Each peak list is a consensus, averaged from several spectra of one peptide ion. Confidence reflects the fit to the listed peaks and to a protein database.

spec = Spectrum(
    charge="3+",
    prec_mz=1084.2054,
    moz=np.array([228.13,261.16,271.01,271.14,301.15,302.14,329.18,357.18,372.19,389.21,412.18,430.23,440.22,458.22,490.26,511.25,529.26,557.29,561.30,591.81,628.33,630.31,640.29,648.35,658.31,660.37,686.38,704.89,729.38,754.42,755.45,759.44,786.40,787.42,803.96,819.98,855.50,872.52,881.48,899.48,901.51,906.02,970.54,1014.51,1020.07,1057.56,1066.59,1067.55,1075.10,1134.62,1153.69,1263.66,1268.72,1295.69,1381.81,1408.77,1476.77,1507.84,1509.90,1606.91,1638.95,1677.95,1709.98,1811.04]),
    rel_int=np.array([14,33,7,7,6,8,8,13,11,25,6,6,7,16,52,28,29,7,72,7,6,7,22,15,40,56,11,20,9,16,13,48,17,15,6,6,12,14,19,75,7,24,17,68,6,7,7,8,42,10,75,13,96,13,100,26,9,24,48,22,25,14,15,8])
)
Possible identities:
1. SN[Deamidated]VYGKNHDTGVSPVFAGGVEYAITPEIATR - toss-up
2. SNVYGKN[Deamidated]HDTGVSPVFAGGVEYAITPEIATR - long shot
Same sequence; the site is what is uncertain.
Interpreted peaks (top candidate):
y6	686.38
y10	1134.62
y11 +E	1263.66
y14 +GGV	1476.77
b3 +SN[Deamidated]V	302.14

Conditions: Organism: Escherichia coli. Fragmentation: HCD.